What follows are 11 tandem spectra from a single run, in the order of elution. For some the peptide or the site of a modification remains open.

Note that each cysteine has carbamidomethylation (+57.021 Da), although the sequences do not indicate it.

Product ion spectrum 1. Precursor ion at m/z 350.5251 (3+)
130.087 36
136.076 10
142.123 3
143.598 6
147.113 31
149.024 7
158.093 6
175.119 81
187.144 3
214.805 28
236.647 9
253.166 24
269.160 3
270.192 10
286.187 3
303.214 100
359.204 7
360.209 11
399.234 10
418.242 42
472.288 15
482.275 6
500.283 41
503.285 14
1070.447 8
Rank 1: LRETMDKR as its M+1 isotope
Confidence: 0.99
Calculated mass: 1047.5495 Da | Intensity explained: 67% | Neutral mass: 1048.553 Da (M+1 peak)
Assigned peaks: 175.12 is y1; 303.21 is y2; 418.24 is y3; 270.19 is b2; 399.23 is b3; 500.28 is b4; 158.09 is y1-NH3; 286.19 is y2-NH3; 143.60 is y2-NH3++; 253.17 is b2-NH3; 482.28 is b4-H2O; 472.29 is a4

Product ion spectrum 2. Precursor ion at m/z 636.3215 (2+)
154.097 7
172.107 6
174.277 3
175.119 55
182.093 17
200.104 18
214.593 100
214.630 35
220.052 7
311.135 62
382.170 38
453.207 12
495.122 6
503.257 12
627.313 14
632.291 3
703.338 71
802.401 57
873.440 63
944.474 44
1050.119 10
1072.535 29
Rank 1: QAQAAVAEQAQ[Deamidated]R
Confidence: 0.60
Other possibilities: QAQAAVAEQ[Deamidated]AQR - 0.40
The site of the modification is ambiguous.
Neutral mass: 1270.628 Da
Assigned peaks, assuming the first: 175.12 is y1; 503.26 is y4; 632.29 is y5; 703.34 is y6; 802.40 is y7; 873.44 is y8; 944.47 is y9; 1072.54 is y10; 200.10 is b2; 182.09 is b2-H2O; 311.14 is b3-NH3; 382.17 is b4-NH3; 453.21 is b5-NH3; 172.11 is a2; 627.31 is parent-H2O++

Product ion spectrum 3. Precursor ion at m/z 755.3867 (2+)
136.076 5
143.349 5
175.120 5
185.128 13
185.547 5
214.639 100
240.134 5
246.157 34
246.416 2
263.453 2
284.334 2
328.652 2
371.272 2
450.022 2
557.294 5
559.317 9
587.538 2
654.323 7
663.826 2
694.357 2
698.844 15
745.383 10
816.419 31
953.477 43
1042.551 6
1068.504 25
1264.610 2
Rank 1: LAEKDHAADVAE[Methyl]AR
Confidence: 0.85
Calculated mass: 1508.7583 Da | Intensity explained: 58% | Neutral mass: 1508.759 Da
Assigned peaks: 175.12 is y1; 246.16 is y2; 559.32 is y5; 745.38 is y7; 816.42 is y8; 953.48 is y9; 1068.50 is y10; 698.84 is y13++; 185.13 is b2; 557.29 is b5; 694.36 is b6; 1264.61 is b12; 654.32 is y12-H2O++

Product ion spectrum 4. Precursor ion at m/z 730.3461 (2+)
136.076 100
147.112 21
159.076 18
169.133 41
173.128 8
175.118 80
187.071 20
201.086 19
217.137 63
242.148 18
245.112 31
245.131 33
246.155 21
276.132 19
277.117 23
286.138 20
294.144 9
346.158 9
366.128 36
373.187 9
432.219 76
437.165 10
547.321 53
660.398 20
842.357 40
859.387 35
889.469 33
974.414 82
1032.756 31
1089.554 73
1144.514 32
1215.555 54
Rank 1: IMAGLDQPSN[Deamidated]GEAR
Confidence: 0.98
Calculated mass: 1458.6773 Da | Intensity explained: 54% | Neutral mass: 1458.678 Da
Assigned peaks: 175.12 is y1; 246.16 is y2; 432.22 is y4; 859.39 is y8; 974.41 is y9; 1144.51 is y11; 1215.56 is y12; 245.13 is b2; 373.19 is b4; 842.36 is y8-NH3; 217.14 is a2; 159.08 is int(GE-CO); 187.07 is int(GE); 201.09 is int(EA); 242.15 is int(AGL); 286.14 is int(GLD)

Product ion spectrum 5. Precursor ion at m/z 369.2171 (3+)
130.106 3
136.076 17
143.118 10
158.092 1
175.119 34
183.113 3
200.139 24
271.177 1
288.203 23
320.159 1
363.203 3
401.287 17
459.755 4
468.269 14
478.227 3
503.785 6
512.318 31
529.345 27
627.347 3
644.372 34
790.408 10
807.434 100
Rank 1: VAKYN[Deamidated]QLLR
Confidence: 0.95
Other possibilities: VAKYNQ[Deamidated]LLR - 0.05
The site of the modification is ambiguous.
Calculated mass: 1104.6291 Da | Intensity explained: 98% | Neutral mass: 1104.629 Da
Assigned peaks, assuming the first: 175.12 is y1; 288.20 is y2; 401.29 is y3; 529.35 is y4; 644.37 is y5; 807.43 is y6; 468.27 is y7++; 503.79 is y8++; 158.09 is y1-NH3; 271.18 is y2-NH3; 512.32 is y4-NH3; 627.35 is y5-NH3; 790.41 is y6-NH3; 459.76 is y7-NH3++; 143.12 is a2; 200.14 is int(AK); 363.20 is int(AKY); 478.23 is int(AKYN[Deamidated]); 136.08 is Y immonium

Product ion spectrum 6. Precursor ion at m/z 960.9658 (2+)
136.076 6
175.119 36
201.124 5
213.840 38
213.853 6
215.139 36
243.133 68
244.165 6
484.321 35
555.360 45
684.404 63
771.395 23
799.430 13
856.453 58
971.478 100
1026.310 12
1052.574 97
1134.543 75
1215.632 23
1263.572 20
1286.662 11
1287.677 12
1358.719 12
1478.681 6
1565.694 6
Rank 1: no peptide assigned
Neutral mass: 1919.917 Da

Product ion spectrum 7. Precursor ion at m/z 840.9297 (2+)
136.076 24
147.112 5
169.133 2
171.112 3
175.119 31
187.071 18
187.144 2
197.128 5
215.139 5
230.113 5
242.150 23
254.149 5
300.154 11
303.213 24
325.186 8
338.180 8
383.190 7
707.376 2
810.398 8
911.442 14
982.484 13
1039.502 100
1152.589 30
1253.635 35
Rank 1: unidentified
Neutral mass: 1679.845 Da

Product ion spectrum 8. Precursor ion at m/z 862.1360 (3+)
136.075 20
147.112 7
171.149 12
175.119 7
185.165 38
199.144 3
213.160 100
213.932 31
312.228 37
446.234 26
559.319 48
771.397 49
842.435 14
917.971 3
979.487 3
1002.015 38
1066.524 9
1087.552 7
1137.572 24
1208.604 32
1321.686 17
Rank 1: VLVVGNPANTNALIAASHAPDIP[Oxidation]ASR
Confidence: 0.70
Neutral mass: 2583.386 Da
Assigned peaks: 175.12 is y1; 446.23 is y4; 559.32 is y5; 771.40 is y7; 842.44 is y8; 979.49 is y9; 1066.52 is y10; 1137.57 is y11; 1208.60 is y12; 1321.69 is y13; 917.97 is y18++; 1002.02 is y20++; 1087.55 is y22++; 213.16 is b2; 312.23 is b3; 185.17 is a2; 171.15 is int(VV-CO); 199.14 is int(VV)

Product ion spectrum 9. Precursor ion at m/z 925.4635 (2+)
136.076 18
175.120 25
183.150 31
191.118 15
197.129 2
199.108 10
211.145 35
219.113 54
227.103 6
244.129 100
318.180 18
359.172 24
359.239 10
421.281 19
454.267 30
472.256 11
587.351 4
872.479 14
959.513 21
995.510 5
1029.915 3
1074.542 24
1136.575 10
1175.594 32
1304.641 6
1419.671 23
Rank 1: no confident match
Neutral mass: 1848.912 Da

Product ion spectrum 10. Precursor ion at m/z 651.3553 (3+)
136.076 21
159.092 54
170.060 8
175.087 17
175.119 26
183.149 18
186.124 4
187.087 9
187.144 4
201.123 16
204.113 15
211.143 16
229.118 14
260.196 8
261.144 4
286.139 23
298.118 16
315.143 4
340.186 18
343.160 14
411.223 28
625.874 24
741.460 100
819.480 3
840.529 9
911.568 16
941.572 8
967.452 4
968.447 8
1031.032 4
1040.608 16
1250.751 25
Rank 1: GDLGVEMPLEAVPLVQ[Deamidated]KR
Confidence: 0.85
Calculated mass: 1951.0448 Da | Intensity explained: 66% | Neutral mass: 1951.044 Da
Assigned peaks: 175.12 is y1; 741.46 is y6; 840.53 is y7; 911.57 is y8; 1040.61 is y9; 1250.75 is y11; 625.87 is y11++; 286.14 is b3; 343.16 is b4; 183.15 is int(PL-CO); 201.12 is int(DL-CO); 211.14 is int(PL); 229.12 is int(DL); 340.19 is int(PLE); 411.22 is int(PLEA)

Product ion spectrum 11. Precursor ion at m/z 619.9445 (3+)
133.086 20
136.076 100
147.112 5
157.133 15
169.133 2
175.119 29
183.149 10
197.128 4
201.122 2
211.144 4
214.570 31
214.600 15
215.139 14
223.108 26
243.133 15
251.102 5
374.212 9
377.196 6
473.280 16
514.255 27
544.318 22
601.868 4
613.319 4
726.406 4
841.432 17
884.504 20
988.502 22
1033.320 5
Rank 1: YSTQ[Deamidated]EEMFDLVHAMR
Confidence: 0.75
Other possibilities: YSTQEEMFDLVHAMR as its M+1 isotope - 0.15
A deamidated peptide is hard to tell from a heavier isotope of the unmodified one.
Neutral mass: 1856.812 Da
Assigned peaks, assuming the first: 175.12 is y1; 377.20 is y3; 514.26 is y4; 613.32 is y5; 726.41 is y6; 841.43 is y7; 988.50 is y8; 251.10 is b2; 223.11 is a2; 136.08 is Y immonium

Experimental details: Protein cleavage by trypsin. The experiment used Q Exactive as its mass spectrometer.